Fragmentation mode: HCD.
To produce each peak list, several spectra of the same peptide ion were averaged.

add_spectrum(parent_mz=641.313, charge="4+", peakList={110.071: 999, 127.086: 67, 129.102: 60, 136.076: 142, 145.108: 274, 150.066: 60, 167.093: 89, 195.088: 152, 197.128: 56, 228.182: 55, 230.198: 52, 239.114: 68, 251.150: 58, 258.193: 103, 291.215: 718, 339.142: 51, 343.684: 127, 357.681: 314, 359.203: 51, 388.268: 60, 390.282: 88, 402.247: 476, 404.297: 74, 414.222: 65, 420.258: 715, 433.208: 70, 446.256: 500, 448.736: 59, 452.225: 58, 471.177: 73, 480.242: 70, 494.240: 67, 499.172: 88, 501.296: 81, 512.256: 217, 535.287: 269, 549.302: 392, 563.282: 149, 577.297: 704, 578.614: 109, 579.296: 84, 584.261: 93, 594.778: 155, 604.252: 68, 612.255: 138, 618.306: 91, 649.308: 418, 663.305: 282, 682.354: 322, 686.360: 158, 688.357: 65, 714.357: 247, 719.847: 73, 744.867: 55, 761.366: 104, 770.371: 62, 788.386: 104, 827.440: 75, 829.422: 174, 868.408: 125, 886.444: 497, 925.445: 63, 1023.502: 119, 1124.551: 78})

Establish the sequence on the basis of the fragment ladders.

The 4+ precursor ion, m/z 641.313, has neutral mass 2561.223 Da.

For the y series, read from the C-terminus and start from water plus a proton (19.018):
y1 291.215: +272.197 = K(+144.10)
y2 420.258: +129.043 = E
y3 535.287: +115.029 = D
y4 682.354: +147.067 = F
y5 829.422: +147.068 = F
y6 886.444: +57.022 = G
y7 1023.502: +137.058 = H
y8 1124.551: +101.049 = T
Beyond the last y ion, up to the whole peptide (MH+): 1437.68 = residues not identified by this step

b ions read from the N-terminal end; the starting point is a proton (1.007):
b1 258.193: +257.186 = L/I with the terminal +144.10
b3 446.256: +188.063 = a gap that could be G + M, or S + T
b4 577.297: +131.041 = M
b5 714.357: +137.060 = H
b6 827.440: +113.083 = L/I

b 827.440 plus y 1124.551 differs from the neutral mass plus two protons by 611.25 = residues not identified by this step

Reading, N- to C-terminus: (itraq4)-L<188.063>MHL<611.25>THGFFDEK(itraq4) (unresolved stretches are given as masses). Each L may be isoleucine.

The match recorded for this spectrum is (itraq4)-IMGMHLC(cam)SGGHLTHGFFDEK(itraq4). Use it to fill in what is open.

MG accounts for the 188.063 gap (calc. 188.062).
C(cam)SGGHL accounts for the 611.25 gap (calc. 611.249).
Whole peptide: calculated 2561.222 Da, measured 2561.223.

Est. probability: 99%
Marked peaks: 110.071 (H immonium) | 145.108 (whole tag) | 167.093 (internal-GH-CO) | 195.088 (internal-GH) | 230.198 (a1) | 239.114 (internal-TH) | 251.150 (internal-HL) | 258.193 (b1) | 291.215 (y1) | 339.142 (internal-SGGH) | 357.681 (b5^2) | 402.247 (y2-H2O) | 414.222 (b6^2) | 420.258 (y2) | 446.256 (b3) | 494.240 (b7^2) | 512.256 (y7^2) | 535.287 (y3) | 549.302 (a4) | 577.297 (b4) | 578.614 (b15^3) | 594.778 (b10^2) | 663.305 (b11^2) | 682.354 (y4) | 686.360 (a5) | 714.357 (b5) | 719.847 (b12^2) | 744.867 (y12^2) | 761.366 (b13-H2O^2) | 770.371 (b13^2) | 788.386 (y13^2) | 827.440 (b6) | 829.422 (y5) | 868.408 (y14^2) | 886.444 (y6) | 1023.502 (y7) | 1124.551 (y8)